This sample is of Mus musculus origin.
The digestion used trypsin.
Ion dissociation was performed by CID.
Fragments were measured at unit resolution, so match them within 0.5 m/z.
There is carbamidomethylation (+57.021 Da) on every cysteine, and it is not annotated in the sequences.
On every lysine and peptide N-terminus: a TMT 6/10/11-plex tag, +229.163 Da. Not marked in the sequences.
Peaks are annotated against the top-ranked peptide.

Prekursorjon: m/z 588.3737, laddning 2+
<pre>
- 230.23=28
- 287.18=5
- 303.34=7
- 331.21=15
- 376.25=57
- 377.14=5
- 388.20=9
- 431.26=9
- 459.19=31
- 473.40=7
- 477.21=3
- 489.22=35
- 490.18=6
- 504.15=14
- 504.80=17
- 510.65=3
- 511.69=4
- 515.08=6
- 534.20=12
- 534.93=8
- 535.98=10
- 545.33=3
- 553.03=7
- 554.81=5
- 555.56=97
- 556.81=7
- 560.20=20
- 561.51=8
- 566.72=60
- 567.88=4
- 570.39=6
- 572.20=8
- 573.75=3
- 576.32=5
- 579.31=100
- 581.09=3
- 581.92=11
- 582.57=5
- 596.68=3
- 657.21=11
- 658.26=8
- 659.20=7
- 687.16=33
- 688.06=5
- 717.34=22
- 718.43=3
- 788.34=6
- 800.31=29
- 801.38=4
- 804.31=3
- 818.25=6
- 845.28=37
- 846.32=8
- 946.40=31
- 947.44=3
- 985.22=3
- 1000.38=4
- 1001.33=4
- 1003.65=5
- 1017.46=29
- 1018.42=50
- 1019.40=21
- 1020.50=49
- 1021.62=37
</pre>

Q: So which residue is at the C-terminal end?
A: K = lysine.

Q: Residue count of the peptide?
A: The peptide is 7 residues long.

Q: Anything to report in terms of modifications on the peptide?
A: No, there is none to report.

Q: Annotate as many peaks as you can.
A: 331.21 = b1, 376.25 = y1, 377.14 = y1 M+1, 388.20 = b2, 431.26 = a3, 459.19 = b3, 489.22 = y2, 490.18 = y2 M+1, 560.20 = a4, 579.31 = parent-H2O++, 687.16 = b5, 688.06 = b5 M+1, 717.34 = y4, 718.43 = y4 M+1, 788.34 = y5, 800.31 = b6, 801.38 = b6 M+1, 845.28 = y6, 846.32 = y6 M+1

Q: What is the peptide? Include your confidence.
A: TGAEVLK 90%